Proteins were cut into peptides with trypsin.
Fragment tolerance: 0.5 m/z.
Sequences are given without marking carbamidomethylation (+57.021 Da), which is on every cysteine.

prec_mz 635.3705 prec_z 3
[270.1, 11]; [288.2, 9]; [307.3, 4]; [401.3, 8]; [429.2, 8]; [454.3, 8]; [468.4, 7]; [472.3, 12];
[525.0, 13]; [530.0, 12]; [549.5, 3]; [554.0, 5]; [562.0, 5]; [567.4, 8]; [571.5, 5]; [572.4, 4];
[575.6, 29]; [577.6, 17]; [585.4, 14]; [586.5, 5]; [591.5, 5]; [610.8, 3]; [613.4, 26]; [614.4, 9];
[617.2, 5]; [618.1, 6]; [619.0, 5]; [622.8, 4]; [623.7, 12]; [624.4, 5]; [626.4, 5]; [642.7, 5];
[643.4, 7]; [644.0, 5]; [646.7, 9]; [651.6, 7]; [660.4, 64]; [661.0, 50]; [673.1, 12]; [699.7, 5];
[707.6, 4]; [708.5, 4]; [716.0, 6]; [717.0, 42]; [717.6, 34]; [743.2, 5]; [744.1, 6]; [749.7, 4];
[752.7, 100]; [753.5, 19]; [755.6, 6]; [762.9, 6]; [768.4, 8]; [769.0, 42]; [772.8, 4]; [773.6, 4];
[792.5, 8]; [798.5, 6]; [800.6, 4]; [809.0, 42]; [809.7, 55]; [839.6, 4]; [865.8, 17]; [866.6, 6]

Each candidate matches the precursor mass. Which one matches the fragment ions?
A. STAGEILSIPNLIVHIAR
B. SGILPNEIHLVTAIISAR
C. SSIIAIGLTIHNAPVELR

Answer: C
The counts of b and y ions that match are 6 for A, 4 for B and 21 for C.

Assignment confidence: 99%
Assignments: {"b3-H2O or y2-H2O": 270.1, "b3 or y2": 288.2, "b4": 401.3, "b5-H2O": 454.3, "b5": 472.3, "y9++": 525.0, "b11++": 554.0, "b6-H2O": 567.4, "y10++": 575.6, "y16+++": 577.6, "b6": 585.4, "b6 iso1": 586.5, "b12++": 610.8, "y5": 613.4, "y5 iso1": 614.4, "b7-H2O": 624.4, "b13++": 646.7, "y12++": 660.4, "y13++": 717.0, "y14++": 752.7, "b8": 755.6, "y7": 798.5, "y15++ or b16++": 809.0, "y16++ or b17++": 865.8}